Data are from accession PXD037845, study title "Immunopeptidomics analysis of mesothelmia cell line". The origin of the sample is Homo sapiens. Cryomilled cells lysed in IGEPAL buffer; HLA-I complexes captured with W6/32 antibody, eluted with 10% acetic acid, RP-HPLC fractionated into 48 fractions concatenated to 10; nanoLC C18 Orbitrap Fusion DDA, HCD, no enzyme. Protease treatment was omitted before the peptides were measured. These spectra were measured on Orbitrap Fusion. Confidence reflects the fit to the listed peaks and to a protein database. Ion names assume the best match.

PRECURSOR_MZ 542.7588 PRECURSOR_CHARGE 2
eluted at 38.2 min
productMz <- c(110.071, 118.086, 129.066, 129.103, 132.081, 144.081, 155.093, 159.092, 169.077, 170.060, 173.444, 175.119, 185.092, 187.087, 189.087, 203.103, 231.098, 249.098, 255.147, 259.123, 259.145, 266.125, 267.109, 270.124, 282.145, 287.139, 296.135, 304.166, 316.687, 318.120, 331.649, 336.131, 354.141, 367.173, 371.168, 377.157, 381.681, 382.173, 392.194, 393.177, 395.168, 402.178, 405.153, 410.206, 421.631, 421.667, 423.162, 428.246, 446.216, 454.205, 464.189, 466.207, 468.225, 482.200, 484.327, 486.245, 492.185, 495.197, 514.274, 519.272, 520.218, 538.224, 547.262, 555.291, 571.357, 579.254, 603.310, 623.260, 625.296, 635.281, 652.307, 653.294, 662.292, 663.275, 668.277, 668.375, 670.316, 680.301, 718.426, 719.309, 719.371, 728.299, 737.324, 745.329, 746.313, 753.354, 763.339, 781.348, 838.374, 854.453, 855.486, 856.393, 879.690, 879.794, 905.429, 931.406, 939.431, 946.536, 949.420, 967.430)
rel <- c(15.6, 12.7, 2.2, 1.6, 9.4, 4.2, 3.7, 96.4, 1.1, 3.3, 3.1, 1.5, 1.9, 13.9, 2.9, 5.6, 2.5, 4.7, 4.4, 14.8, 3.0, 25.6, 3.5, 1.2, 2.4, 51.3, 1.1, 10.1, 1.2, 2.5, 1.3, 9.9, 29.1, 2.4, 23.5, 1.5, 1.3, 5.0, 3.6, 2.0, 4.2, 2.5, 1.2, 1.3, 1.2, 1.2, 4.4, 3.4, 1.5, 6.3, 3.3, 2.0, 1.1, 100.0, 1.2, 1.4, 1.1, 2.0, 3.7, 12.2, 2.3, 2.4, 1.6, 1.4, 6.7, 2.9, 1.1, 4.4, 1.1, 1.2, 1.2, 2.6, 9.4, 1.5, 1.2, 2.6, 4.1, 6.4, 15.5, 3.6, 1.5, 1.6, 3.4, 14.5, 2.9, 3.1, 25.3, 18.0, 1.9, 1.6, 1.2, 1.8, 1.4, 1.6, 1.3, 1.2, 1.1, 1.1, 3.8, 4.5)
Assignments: 118.086 (y_1 +V); 304.166 (y_2 +W); 603.310 (y_5 +PTT); 354.141 (b_3 +SEH); 482.200 (b_4 +Q); 579.254 (b_5 +P); 680.301 (b_6 +T); 781.348 (b_7 +T); 967.430 (b_8 +W); 336.131 (b_3-H2O); 464.189 (b_4-H2O); 662.292 (b_6-H2O); 663.275 (b_6-NH3); 331.649 (b_6-H2O^2+); 763.339 (b_7-H2O); 382.173 (b_7-H2O^2+); 949.420 (b_8-H2O); 189.087 (a_2); 454.205 (a_4); 652.307 (a_6); 753.354 (a_7); 939.431 (a_8); 185.092 (TT-H2O internal); 203.103 (TT internal); 249.098 (EH-H2O internal); 266.125 (HQ internal); 267.109 (EH internal); 377.157 (EHQ-H2O internal); 395.168 (EHQ internal); 110.071 (Imm-H); 159.092 (Imm-W)
Top hit: SEHQPTTWV [high, 99%]
Modifications: none | Formula: C48H69N13O16 | Theoretical neutral mass: 1083.4985 Da | Explained intensity: 59% | Bond coverage: 6 of 8 | Protein: Dolichyl-diphosphooligosaccharide--protein glycosyltransferase subunit STT3B (STT3B, Q8TCJ2) | Protein positions: 404-412 | Protein's organism: Homo sapiens